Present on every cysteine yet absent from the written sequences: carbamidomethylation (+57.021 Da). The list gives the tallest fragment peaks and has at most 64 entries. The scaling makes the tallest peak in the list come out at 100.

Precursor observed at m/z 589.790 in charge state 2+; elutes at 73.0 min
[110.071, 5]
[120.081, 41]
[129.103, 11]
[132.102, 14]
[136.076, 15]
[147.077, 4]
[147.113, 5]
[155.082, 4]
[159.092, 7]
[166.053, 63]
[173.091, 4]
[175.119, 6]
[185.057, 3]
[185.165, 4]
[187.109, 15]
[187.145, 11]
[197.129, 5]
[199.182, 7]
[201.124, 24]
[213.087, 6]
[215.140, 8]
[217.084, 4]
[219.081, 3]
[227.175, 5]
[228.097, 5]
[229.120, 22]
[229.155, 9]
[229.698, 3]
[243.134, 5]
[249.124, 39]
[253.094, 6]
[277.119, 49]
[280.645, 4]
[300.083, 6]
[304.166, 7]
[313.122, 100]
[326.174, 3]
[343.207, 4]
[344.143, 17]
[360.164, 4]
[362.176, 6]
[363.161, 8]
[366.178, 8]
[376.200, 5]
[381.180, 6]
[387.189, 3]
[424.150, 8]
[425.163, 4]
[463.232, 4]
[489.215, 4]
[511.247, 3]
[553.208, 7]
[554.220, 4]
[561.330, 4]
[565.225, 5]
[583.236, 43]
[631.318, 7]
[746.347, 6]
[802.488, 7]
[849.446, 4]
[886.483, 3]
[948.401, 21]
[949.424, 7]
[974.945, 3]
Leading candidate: DHLPPADSDVL
Assignment confidence: 90%
Other candidates: none in contention
Mods: none
Elemental formula: C51H79N13O19
Explained intensity: 10%
Bonds covered: 8 of 10
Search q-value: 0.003
Protein match: NADH-cytochrome b5 reductase 2 (cyb5r2, Q0P487)
Residues: 268-278
Organism: Danio rerio
Neutral mass: 1177.565 Da
Termini: one end was not made by the enzyme
Residues the ladder does not order: D1-H2, S8-D9
Ion assignments: 132.102 y1, 253.094 b2, 366.178 b3, 463.232 b4, 280.645 b5++, 631.318 b6, 746.347 b7, 948.401 b9, 110.071 immonium H

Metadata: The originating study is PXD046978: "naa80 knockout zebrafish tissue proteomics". Species of origin: Danio rerio. Sample details: material: gut; genotype: wild type. Digestion of the proteins employed trypsin. Instrument used: Orbitrap Exploris 480. Fragmentation used: HCD.